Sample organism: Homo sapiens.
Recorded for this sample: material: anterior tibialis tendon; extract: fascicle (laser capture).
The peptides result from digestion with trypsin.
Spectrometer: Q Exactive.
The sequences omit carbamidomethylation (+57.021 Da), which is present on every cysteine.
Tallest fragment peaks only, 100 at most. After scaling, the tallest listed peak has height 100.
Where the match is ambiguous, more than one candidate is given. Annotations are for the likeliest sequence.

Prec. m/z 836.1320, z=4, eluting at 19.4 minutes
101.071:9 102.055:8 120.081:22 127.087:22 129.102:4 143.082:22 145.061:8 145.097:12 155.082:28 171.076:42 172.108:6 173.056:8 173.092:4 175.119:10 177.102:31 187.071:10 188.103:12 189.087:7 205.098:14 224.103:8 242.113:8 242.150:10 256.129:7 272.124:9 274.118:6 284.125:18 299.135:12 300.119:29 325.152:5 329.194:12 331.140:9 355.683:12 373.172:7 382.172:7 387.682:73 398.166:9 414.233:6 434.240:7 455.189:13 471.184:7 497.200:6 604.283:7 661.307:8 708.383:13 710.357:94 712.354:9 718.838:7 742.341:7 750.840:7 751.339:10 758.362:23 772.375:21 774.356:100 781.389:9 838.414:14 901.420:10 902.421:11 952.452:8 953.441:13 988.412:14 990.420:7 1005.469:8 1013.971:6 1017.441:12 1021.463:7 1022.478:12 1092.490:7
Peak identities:
101.07: Imm-Q
102.06: Imm-E
120.08: Imm-F
175.12: y1
177.10: a2
205.10: b2
242.11: GAP(+15.99) internal
274.12: b3-H2O
299.14: P(+15.99)GQ internal
300.12: GEP(+15.99) internal
329.19: y3
331.14: b4-H2O
355.68: y7-CH4SO^2+
373.17: SGLD internal
387.68: y7^2+
471.18: P(+15.99)GENG internal
604.28: y5
661.31: y6
710.36: y7-CH4SO
774.36: y7
838.41: y9-CH4SO
902.42: y9
1005.47: b11
1013.97: b23^2+
Plausible peptides:
1) GFSGLDGAKGDAGPAGPKGEP(+15.99)GSP(+15.99)GENGAP(+15.99)GQM(+15.99)GPR (confidence 0.30)
2) none of these (confidence 0.70)
Precursor neutral mass: 3340.499 Da